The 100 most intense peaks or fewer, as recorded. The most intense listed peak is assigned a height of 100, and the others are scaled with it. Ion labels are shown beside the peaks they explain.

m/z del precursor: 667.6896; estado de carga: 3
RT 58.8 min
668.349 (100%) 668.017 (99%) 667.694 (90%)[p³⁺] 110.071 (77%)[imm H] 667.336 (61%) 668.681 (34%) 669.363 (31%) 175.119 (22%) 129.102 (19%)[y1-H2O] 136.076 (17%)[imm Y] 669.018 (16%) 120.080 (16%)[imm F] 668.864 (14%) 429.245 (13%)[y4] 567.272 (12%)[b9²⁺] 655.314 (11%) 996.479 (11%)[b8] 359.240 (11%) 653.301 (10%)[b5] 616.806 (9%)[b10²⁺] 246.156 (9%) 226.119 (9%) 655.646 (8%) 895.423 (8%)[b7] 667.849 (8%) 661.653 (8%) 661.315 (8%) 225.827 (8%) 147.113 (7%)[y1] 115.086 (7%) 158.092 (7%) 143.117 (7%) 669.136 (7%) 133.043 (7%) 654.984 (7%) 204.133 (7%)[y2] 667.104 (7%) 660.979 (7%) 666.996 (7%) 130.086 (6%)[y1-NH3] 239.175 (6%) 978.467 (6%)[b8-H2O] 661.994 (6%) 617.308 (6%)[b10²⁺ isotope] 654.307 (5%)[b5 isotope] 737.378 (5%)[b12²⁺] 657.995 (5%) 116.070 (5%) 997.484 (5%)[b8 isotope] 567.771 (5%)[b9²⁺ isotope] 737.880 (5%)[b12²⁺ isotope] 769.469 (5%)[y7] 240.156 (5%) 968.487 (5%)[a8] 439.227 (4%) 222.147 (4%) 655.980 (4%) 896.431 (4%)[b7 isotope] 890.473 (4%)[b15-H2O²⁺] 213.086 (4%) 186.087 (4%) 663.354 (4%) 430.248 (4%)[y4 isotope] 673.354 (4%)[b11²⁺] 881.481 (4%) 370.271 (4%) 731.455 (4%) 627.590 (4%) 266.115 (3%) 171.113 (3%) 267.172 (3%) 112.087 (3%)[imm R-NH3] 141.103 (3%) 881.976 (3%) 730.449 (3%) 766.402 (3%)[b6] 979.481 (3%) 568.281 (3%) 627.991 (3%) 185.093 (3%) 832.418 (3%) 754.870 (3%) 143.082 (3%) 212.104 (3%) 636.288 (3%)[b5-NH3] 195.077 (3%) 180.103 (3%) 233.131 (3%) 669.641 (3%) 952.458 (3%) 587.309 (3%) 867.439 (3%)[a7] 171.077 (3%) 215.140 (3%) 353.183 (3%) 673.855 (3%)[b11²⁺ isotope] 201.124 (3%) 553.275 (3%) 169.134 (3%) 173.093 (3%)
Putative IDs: {"RAYFDLQ(deam)THVIQVPQGK": "almost certain"}
PTMs: deamidation on Q7
Elemental formula: C91H141N25O26
Intensity explained: 36%
Bond coverage: 11 of 16
Source protein: PHD finger protein 10 (PHF10, Q8WUB8)
Location: 223-239
Organism: Homo sapiens
Residues whose order the peaks leave open: R1-D5, P14-Q15

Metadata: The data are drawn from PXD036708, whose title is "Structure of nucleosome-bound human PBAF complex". Organism(s): Homo sapiens. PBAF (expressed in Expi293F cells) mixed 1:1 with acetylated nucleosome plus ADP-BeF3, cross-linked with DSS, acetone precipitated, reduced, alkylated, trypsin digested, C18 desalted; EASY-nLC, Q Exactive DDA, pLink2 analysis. Recorded for this sample: strain: Expi293F; material: purified recombinant PBAF complex bound to acetylated nucleosome; treatment: DSS cross-linking with ADP-BeF3. Protease for the digest: trypsin. Tandem mass spectra were obtained on Q Exactive by means of HCD fragmentation.